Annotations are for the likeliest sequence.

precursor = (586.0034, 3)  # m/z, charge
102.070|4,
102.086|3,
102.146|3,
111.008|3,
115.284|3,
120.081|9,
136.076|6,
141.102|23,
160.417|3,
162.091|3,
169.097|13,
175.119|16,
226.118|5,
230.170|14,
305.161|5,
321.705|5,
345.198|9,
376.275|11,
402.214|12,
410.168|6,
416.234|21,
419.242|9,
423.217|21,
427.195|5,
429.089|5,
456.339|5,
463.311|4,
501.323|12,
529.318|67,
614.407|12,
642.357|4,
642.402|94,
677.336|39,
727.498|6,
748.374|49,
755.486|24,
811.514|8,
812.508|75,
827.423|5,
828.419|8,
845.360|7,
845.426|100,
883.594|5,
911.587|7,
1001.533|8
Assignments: Imm-F at 120.08; int(PA-28) at 141.10; int(PA) at 169.10; y1 at 175.12; int(PAG) at 226.12; cleaved tag at 230.17; y2-17 at 305.16; b1 at 345.20; y3-17 at 402.21; b2 at 416.23; y3 at 419.24; y8^2 at 423.22; int(PAGSN) at 427.20; a3 at 501.32; b3 at 529.32; a4 at 614.41; b4 at 642.40; y6 at 677.34; y7 at 748.37; b5 at 755.49; b6 at 812.51; y8-18 at 827.42; y8 at 845.43
Putative IDs:
  [+229.1629]-DALLLGVPAGSNPFR - 99%
Formula: C77[13C]4H131N20[15N]O22
Calculated monoisotopic mass: 1754.9882 Da
Bond coverage: 11 of 14
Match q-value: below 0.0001
Source protein: Guanine nucleotide-binding protein subunit gamma (Gng10, Q3KRE3)
Location: 46-60
Neutral mass: 1754.988 Da
Residues whose order the peaks leave open: G10-N12, P13-F14

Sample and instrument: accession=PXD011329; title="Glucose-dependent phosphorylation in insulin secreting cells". The sample under study is from Rattus norvegicus. Experimental condition: strain: INS-1E; material: cell lysate; medium: Krebs-Ringer bicarbonate HEPES buffer; multiplexed conditions: high glucose 16.7 mM and low glucose 2.5 mM at 5, 30 and 60 min. Protein digestion was performed with trypsin. Acquisition instrument: LTQ Orbitrap Elite.